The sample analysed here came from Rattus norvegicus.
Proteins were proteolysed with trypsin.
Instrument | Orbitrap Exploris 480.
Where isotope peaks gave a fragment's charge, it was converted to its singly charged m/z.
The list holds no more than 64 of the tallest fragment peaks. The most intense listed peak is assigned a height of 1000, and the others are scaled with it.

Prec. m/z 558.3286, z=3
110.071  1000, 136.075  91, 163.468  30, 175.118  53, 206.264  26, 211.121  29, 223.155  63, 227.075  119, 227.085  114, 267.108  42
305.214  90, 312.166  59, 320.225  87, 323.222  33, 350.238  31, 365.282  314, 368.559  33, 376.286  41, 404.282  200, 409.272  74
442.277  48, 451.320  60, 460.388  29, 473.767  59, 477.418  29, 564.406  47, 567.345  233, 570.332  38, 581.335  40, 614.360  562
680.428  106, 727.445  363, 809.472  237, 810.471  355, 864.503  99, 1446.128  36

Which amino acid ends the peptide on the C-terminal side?
Arginine, R.

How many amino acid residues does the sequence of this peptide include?
A total of 12 residues.

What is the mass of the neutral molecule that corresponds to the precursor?
M = (m/z − 1.00728) × 3 = 1671.964 Da.

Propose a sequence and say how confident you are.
{"[+304.2071]-VYLEHITAIGPR": "very high, 99%"}

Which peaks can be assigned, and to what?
{"110.071": "immonium H", "136.075": "immonium Y", "175.118": "y1", "267.108": "internal-EH", "305.214": "intact tag", "312.166": "y3-NH3", "376.286": "a1", "404.282": "b1", "442.277": "y4", "473.767": "b5 2+", "567.345": "b2", "614.360": "y6", "680.428": "b3", "727.445": "y7", "809.472": "b4", "864.503": "y8"}